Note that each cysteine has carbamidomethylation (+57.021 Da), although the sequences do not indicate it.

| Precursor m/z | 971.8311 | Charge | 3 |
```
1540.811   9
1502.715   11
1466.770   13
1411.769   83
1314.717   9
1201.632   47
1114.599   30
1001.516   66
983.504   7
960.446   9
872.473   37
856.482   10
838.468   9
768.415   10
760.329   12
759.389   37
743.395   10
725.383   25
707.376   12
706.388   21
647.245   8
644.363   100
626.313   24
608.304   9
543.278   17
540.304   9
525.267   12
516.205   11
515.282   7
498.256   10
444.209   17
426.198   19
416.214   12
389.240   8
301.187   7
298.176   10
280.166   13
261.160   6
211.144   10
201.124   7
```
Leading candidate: SADGLVTVLMSGNQEPLSIEIDPSALEK [very strong, 99%]
Monoisotopic mass: 2912.4689 Da | Explained intensity: 88% | Bond coverage: 14 of 27 | Protein: Nucleoid-associated protein slr1847 (slr1847, P73057) | Protein positions: 47-74 | Organism: Synechocystis sp. | Residues whose order the peaks leave open: S1-L5, T7-V8, M10-Q14, P23-A25, L26-K28
Interpreted peaks: 201.12 (int. VT) | 211.14 (int. PL) | 280.17 (int. PLS-H2O) | 298.18 (int. PLS) | 389.24 (y3) | 416.21 (a5) | 426.20 (b5-H2O) | 444.21 (b5) | 498.26 (int. PSALE) | 515.28 (a6) | 525.27 (b6-H2O) | 540.30 (int. PLSIE) | 543.28 (b6) | 626.31 (b7-H2O) | 644.36 (y6) | 706.39 (y13²⁺) | 725.38 (b8-H2O) | 743.40 (b8) | 759.39 (y7) | 838.47 (b9-H2O) | 856.48 (b9) | 872.47 (y8) | 983.50 (y9-H2O) | 1001.52 (y9) | 1114.60 (y10) | 1201.63 (y11) | 1314.72 (y12) | 1411.77 (y13) | 1502.72 (b15) | 1540.81 (y14)

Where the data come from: The sample is from Synechocystis sp. PCC 6803 substr. GT-I. Experimental condition: strain: PCC 6803 substrain GT-I; material: cells; medium: BG-11; setting: turbidostat photobioreactor, artificial day-night light regime, 7% CO2. The enzyme used for digestion was trypsin. Instrument: Q Exactive HF; fragmentation: HCD.